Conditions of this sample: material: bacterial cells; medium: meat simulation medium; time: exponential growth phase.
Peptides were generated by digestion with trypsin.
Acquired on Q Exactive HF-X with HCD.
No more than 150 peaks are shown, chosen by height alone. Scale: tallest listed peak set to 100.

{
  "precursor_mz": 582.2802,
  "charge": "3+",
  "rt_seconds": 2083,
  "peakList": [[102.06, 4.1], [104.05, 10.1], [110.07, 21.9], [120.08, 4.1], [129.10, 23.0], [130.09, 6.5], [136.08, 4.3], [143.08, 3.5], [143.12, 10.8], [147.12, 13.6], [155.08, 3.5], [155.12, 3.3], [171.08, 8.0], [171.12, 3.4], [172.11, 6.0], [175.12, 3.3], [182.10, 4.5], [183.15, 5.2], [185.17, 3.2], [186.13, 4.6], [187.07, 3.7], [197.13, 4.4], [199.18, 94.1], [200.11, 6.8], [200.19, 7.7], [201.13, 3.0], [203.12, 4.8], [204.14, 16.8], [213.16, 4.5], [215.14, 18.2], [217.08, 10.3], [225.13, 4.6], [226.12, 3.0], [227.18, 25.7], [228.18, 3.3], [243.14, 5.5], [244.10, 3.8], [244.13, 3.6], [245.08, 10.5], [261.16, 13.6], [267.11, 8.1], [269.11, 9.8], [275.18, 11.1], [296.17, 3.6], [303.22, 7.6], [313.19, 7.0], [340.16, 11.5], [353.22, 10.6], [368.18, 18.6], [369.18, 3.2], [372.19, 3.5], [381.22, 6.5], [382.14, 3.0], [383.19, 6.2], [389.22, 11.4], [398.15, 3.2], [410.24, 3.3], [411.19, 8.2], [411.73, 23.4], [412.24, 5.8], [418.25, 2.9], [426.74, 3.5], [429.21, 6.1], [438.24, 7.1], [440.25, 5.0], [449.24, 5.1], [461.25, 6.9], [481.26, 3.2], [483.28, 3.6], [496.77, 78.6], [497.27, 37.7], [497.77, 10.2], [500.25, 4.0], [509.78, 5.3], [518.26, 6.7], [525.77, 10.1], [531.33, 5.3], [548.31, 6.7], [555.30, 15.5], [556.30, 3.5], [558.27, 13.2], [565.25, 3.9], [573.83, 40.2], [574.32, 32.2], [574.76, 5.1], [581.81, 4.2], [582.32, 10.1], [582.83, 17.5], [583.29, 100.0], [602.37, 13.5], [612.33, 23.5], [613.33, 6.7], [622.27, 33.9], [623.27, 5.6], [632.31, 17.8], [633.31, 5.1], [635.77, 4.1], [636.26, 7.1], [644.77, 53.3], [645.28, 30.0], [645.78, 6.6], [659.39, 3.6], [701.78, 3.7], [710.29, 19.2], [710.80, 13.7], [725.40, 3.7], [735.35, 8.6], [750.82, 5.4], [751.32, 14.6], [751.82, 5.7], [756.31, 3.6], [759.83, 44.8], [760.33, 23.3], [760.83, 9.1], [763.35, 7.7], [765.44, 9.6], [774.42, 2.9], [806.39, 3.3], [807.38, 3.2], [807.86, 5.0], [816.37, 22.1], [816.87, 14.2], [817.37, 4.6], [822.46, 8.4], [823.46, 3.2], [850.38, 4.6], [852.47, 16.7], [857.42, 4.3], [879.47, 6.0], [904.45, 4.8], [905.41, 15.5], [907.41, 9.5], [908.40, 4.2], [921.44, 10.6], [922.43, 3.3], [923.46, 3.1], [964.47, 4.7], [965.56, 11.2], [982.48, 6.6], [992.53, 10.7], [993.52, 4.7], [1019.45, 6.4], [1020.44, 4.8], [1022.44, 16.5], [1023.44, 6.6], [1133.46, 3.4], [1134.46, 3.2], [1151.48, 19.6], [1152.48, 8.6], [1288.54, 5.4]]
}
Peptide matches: {"IIVMHEDGSMNENAGK": "confident, 99%"}
Formula: C71H117N21O26S2
Calculated mass: 1743.7920 Da
Matched intensity: 46%
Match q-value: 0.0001
Source protein: Valine--tRNA ligase (valS, A0A291C1F8)
Residues: 298-313
Species: Brochothrix thermosphacta
Observed mass: 1743.819 Da
Ion assignments: 102.06 [imm. E], 104.05 [imm. M], 110.07 [imm. H], 129.10 [y1-H2O+], 130.09 [y1-NH3+], 147.12 [y1+], 185.17 [internal-IV-CO], 186.13 [y2-H2O+], 199.18 [a2+], 200.19 [a2+ iso1], 204.14 [y2+], 213.16 [internal-IV], 217.08 [internal-ED-CO], 227.18 [b2+], 228.18 [b2+ iso1], 244.10 [internal-NE], 245.08 [internal-ED], 267.11 [internal-HE], 269.11 [internal-MH], 275.18 [y3+], 368.18 [internal-VMH], 369.18 [internal-VMH iso1], 372.19 [y4-NH3+], 382.14 [internal-HED], 389.22 [y4+], 398.15 [internal-MHE], 481.26 [internal-IVMH], 500.25 [y5-H2O+], 518.26 [y5+], 632.31 [y6+], 633.31 [y6+ iso1], 635.77 [y12-H2O++], 636.26 [y12-NH3++], 644.77 [y12++], 645.28 [y12++ iso1], 645.78 [y12++ iso2], 701.78 [y13-NH3++], 710.29 [y13++], 710.80 [y13++ iso1], 750.82 [y14-H2O++], 751.32 [y14-NH3++], 751.82 [y14-NH3++ iso1], 759.83 [y14++], 760.33 [y14++ iso1], 760.83 [y14++ iso2], 763.35 [y7+], 807.86 [y15-NH3++], 816.37 [y15++], 816.87 [y15++ iso1], 817.37 [y15++ iso2], 850.38 [y8+], 907.41 [y9+], 908.40 [y9+ iso1], 964.47 [b9-H2O+], 982.48 [b9+], 1022.44 [y10+], 1023.44 [y10+ iso1], 1133.46 [y11-H2O+], 1134.46 [y11-H2O+ iso1], 1151.48 [y11+], 1152.48 [y11+ iso1], 1288.54 [y12+]